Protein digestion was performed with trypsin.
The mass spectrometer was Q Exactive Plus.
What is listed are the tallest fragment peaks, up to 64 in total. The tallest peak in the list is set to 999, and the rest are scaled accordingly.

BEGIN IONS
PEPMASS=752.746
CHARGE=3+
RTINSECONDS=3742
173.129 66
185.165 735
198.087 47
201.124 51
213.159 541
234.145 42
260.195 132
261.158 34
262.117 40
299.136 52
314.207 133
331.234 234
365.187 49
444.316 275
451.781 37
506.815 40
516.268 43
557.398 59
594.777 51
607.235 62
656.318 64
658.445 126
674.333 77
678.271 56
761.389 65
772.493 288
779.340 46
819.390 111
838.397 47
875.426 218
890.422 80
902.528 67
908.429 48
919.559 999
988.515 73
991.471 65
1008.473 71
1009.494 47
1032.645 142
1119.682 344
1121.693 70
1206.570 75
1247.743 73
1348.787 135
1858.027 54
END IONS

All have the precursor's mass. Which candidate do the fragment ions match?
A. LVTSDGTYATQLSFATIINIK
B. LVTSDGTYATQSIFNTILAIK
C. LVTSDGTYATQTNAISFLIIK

Option: B; peptide: LVTSDGTYATQSIFNTILAIK. Matched b and y ions by option: 12 for A, 17 for B and 10 for C.

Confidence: 99%
Annotated peaks: 173.129 [int. VT-CO]; 185.165 [a2]; 201.124 [int. VT]; 213.159 [b2]; 260.195 [y2]; 261.158 [int. IF]; 262.117 [int. FN]; 314.207 [b3]; 331.234 [y3]; 444.316 [y4]; 516.268 [b5]; 557.398 [y5]; 656.318 [b7-H2O]; 658.445 [y6]; 674.333 [b7]; 772.493 [y7]; 819.390 [b8-H2O]; 890.422 [b9-H2O]; 902.528 [y8-NH3]; 908.429 [b9]; 919.559 [y8]; 991.471 [b10-H2O]; 1009.494 [b10]; 1032.645 [y9]; 1119.682 [y10]; 1206.570 [b12-H2O]; 1247.743 [y11]; 1348.787 [y12]
Likely interfering peptide: AVANETGAFFFLINGPEIMSK, 3+, precursor 752.72. Ions: 234.145 [y2]; 365.187 [y3]; 761.389 [y7]; 875.426 [y8]; 988.515 [y9]; 1008.473 [b10]